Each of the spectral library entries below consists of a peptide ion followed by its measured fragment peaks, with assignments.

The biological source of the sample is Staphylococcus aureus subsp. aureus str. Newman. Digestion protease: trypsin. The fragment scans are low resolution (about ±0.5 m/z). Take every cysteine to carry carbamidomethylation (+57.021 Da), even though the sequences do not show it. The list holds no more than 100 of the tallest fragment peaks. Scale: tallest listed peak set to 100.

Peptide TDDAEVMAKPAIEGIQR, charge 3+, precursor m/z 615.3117
195.2 1
201.2 1
202.2 2
203.2 4
204.1 1
217.1 3 b2
227.1 2
231.1 5
282.2 1
314.2 1
316.2 1
331.2 2
332.2 2 b3
338.2 1
357.4 1
360.0 3
392.2 1
403.2 3 b4
430.4 2
442.3 18 y8++
443.4 2
459.3 3
460.3 4
473.4 7 y4
496.2 12
506.4 10 y9++
514.2 5
522.5 3
532.3 8 b5
541.9 14 y10++
580.0 5
590.2 5
597.5 8
602.5 15 y5
606.2 43
607.4 18 y11++
631.4 5 b6
657.0 37 y12++
666.7 29
699.4 22
700.3 8
721.5 23 y13++
736.7 16
742.7 100
753.4 24
757.0 13 y14++
775.8 11
805.7 4
813.7 2
814.6 48 y15++
815.5 4
830.2 3
833.4 6 b8
872.0 3 y16++
883.6 20 y8
884.4 2
885.2 3
894.7 1
900.7 4
910.5 1
961.6 7 b9
969.2 2
972.8 2
973.7 2
990.7 3
991.7 4
1001.6 2
1002.6 8
1028.8 3
1043.8 2
1044.7 1
1065.6 1
1082.7 1
1116.8 1
1235.8 1
1236.7 2
Confidence: 98%